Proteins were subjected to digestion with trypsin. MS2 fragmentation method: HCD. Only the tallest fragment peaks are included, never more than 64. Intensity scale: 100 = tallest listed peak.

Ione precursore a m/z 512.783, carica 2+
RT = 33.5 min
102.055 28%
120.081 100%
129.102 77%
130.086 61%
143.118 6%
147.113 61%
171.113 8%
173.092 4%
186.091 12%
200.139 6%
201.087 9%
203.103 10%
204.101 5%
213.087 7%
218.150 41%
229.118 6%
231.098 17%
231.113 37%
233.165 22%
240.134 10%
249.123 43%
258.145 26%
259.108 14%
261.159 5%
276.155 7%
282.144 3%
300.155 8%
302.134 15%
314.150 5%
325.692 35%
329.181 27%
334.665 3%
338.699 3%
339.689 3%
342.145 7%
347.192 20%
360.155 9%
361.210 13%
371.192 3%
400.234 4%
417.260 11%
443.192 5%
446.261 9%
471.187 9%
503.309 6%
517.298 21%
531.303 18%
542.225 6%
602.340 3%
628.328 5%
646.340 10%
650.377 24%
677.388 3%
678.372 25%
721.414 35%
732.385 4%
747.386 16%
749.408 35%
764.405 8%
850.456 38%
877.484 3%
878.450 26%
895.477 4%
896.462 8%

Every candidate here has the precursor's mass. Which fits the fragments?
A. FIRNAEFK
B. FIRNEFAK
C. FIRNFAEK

C, i.e. FIRNFAEK. Counting the matched b and y ions gives 8 for A, 8 for B and 12 for C.

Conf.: 99%
Peak identities: 147.113 -> y1 | 276.155 -> y2 | 347.192 -> y3 | 764.405 -> y6 | 877.484 -> y7 | 261.159 -> b2 | 417.260 -> b3 | 531.303 -> b4 | 678.372 -> b5 | 339.689 -> b5^2 | 749.408 -> b6 | 878.450 -> b7 | 129.102 -> y1-H2O | 130.086 -> y1-NH3 | 258.145 -> y2-H2O | 329.181 -> y3-H2O | 400.234 -> b3-NH3 | 732.385 -> b6-NH3 | 233.165 -> a2 | 503.309 -> a4 | 650.377 -> a5 | 721.414 -> a6 | 850.456 -> a7 | 173.092 -> internal AE-CO | 201.087 -> internal AE | 102.055 -> Imm-E | 120.081 -> Imm-F
Likely co-fragmented peptide: EFTEAVEAK/2 at m/z 512.25, with 218.150 -> y2 | 446.261 -> y4 | 517.298 -> y5 | 646.340 -> y6 | 747.386 -> y7